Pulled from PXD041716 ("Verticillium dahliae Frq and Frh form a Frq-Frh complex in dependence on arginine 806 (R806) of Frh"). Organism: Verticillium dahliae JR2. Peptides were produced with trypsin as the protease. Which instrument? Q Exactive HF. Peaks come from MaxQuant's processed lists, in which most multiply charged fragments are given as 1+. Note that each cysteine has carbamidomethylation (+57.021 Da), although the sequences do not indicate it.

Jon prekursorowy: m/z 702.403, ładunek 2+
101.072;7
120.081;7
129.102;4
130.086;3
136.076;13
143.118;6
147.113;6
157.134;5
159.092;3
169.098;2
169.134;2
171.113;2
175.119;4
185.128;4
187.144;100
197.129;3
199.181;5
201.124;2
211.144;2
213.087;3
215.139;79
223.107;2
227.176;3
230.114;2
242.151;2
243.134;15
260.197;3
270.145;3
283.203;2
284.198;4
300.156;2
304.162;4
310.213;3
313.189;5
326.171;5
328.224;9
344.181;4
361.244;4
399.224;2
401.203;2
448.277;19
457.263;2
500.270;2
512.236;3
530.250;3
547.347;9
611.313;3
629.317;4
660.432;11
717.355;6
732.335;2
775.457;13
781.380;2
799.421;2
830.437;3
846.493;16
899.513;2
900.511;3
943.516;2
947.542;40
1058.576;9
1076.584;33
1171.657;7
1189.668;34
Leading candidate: TLLETADLVSTLK (prob. 0.99)
Share of listed intensity explained: 79%
Measured neutral mass: 1402.791 Da
Residues whose order the peaks leave open: T1-L2
Fragment annotation: 187.144 = a2 | 215.139 = b2 | 947.542 = y9 | 1189.668 = y11 | 1076.584 = y10 | 448.277 = y4 | 846.493 = y8 | 243.134 = int(LE) | 775.457 = y7 | 660.432 = y6 | 547.347 = y5 | 1058.576 = y10-H2O | 328.224 = b3 | 1171.657 = y11-H2O | 147.113 = y1 | 326.171 = int(LET-H2O) | 199.181 = int(LL-CO) | 361.244 = y3 | 344.181 = int(LET) | 129.102 = y1-H2O | 310.213 = b3-H2O | 227.176 = int(LL) | 260.197 = y2 | 130.086 = y1-NH3 | 197.129 = b2-H2O | 300.156 = int(ADL) | 401.203 = int(TADL) | 399.224 = int(ADLV) | 457.263 = b4